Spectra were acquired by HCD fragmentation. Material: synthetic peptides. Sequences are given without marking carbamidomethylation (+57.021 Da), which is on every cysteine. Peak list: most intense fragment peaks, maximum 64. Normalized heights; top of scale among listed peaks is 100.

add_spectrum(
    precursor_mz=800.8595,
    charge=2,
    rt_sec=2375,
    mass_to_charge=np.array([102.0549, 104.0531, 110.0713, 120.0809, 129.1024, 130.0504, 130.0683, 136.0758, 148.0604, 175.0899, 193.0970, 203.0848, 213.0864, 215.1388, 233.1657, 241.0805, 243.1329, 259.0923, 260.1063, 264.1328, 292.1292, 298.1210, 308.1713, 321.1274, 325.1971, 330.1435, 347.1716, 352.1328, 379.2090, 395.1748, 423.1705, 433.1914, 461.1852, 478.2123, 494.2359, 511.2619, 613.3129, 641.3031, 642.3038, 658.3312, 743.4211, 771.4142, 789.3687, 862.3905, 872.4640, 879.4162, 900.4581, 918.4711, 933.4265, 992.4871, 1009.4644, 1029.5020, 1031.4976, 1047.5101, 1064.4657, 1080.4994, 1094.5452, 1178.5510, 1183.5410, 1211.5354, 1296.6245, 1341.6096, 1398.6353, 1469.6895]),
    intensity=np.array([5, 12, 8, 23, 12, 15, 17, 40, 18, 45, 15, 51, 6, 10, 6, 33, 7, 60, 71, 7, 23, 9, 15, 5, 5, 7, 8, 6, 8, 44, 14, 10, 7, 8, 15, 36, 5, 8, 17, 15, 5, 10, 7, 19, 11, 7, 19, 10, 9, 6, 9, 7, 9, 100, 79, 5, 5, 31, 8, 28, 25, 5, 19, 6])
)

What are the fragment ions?
  148.0604 y1 +E
  879.4162 y7
  1047.5101 y9 +PA
  1178.5510 y10 +M
  1341.6096 y11 +Y
  1398.6353 y12 +G
  203.0848 b2 +MA
  260.1063 b3 +G
  423.1705 b4 +Y
  1064.4657 b10
  1211.5354 b11 +F
  130.0504 y1-H2O
  259.0923 y2-H2O
  862.3905 y7-NH3
  933.4265 y8-NH3
  1029.5020 y9-H2O
  175.0899 a2
  395.1748 a4
  1183.5410 a11
  215.1388 int(IE-CO)
  243.1329 int(IE)
  292.1292 int(AGY)
  325.1971 int(PAR)
  352.1328 int(GYM)
  511.2619 int(PARAD)
  658.3312 int(PARADF)
  102.0549 Imm-E
  104.0531 Imm-M
  120.0809 Imm-F
  136.0758 Imm-Y

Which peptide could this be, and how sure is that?
MAGYMPARADFIEE
Chance of being right: 99%

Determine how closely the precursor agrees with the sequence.
The theoretical m/z is 800.8604, which gives an error of -1.1 ppm.

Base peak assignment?
You are looking at y9 at m/z 1047.5101, which corresponds to the last 9 residues (PARADFIEE), charge 1+.